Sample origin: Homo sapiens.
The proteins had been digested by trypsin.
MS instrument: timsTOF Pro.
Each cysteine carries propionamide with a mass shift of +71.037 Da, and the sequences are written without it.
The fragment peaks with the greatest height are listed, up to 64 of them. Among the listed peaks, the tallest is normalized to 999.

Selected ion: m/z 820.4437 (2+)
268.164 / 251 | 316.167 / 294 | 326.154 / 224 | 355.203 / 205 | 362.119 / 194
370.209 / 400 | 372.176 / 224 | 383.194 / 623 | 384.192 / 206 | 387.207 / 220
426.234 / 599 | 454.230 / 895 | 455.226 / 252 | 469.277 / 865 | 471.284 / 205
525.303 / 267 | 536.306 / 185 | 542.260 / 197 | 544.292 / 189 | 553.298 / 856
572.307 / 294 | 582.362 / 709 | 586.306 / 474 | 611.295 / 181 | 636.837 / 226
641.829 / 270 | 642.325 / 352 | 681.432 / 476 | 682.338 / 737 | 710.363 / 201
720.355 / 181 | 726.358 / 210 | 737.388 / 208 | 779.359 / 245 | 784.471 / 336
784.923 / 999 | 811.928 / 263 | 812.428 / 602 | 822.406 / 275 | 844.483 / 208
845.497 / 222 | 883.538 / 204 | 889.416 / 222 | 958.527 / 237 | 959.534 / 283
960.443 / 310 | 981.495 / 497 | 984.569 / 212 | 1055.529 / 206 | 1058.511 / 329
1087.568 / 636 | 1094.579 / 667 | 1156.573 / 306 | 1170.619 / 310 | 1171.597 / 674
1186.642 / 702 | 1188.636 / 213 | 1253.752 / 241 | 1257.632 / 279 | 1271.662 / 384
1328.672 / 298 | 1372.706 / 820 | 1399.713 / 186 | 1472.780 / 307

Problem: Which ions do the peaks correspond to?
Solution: 370.209 -> y3 +LTH, 469.277 -> y4 +V, 582.362 -> y5 +I, 681.432 -> y6 +V, 844.483 -> y7 +Y, 958.527 -> y8 +N, 1087.568 -> y9 +E, 544.292 -> y9²⁺, 1186.642 -> y10 +V, 1372.706 -> y12 +GE, 784.923 -> y14²⁺ +PV, 268.164 -> b3 +APV, 454.230 -> b5 +GE, 553.298 -> b6 +V, 682.338 -> b7 +E, 1058.511 -> b10 +NYV, 1171.597 -> b11 +I, 779.359 -> b8-NH3, 426.234 -> a5, 525.303 -> a6, 811.928 -> prec-NH3²⁺, 383.194 -> PVGE internal, 959.534 -> y8 13C

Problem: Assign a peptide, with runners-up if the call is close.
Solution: APVGEVENYVIVLTH - high, 99%

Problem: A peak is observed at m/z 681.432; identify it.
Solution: Peak m/z 681.432 -> y6: the last 6 residues (VIVLTH), charge 1+.